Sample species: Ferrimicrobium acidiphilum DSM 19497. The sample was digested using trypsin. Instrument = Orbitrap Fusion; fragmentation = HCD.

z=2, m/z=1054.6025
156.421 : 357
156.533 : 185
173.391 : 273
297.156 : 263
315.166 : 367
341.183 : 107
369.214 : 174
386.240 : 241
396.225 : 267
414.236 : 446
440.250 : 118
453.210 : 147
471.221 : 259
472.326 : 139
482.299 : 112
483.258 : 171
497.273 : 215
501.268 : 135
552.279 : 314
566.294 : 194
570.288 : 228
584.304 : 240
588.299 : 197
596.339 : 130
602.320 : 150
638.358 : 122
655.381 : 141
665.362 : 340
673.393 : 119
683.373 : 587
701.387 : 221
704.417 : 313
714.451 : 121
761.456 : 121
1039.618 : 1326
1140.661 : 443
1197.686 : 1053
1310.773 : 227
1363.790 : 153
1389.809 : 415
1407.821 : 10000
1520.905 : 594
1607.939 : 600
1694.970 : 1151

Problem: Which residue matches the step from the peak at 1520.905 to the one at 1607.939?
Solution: A difference of 87.034 is observed; it matches serine (S), residue mass 87.032.

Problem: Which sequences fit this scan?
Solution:
  SAVGVSSLPLGTPVEIEAILR, 99%

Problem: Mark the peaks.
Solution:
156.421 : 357 [?]
156.533 : 185 [?]
173.391 : 273 [?]
297.156 : 263 [b4-H2O]
315.166 : 367 [b4]
341.183 : 107 [?]
369.214 : 174 [internal-PLGT]
386.240 : 241 [a5]
396.225 : 267 [b5-H2O]
414.236 : 446 [b5]
440.250 : 118 [?]
453.210 : 147 [?]
471.221 : 259 [?]
472.326 : 139 [y4]
482.299 : 112 [?]
483.258 : 171 [b6-H2O]
497.273 : 215 [?]
501.268 : 135 [b6]
552.279 : 314 [?]
566.294 : 194 [?]
570.288 : 228 [b7-H2O]
584.304 : 240 [?]
588.299 : 197 [b7]
596.339 : 130 [?]
602.320 : 150 [?]
638.358 : 122 [?]
655.381 : 141 [?]
665.362 : 340 [?]
673.393 : 119 [a8]
683.373 : 587 [b8-H2O]
701.387 : 221 [b8]
704.417 : 313 [y13^2]
714.451 : 121 [y6]
761.456 : 121 [?]
1039.618 : 1326 [y9]
1140.661 : 443 [y10]
1197.686 : 1053 [y11]
1310.773 : 227 [y12]
1363.790 : 153 [?]
1389.809 : 415 [y13-H2O]
1407.821 : 10000 [y13]
1520.905 : 594 [y14]
1607.939 : 600 [y15]
1694.970 : 1151 [y16]

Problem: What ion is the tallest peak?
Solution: Peak at m/z 1407.821, assigned y13: the last 13 residues (PLGTPVEIEAILR), charge 1+.

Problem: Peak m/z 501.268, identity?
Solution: At m/z 501.268 the ion is b6, which denotes the first 6 residues (SAVGVS), charge 1+.

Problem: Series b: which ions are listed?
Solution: b4, b5, b6, b7 and b8.

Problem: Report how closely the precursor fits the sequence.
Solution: m/z calculated: 1054.6017. Resulting error: +0.7 ppm.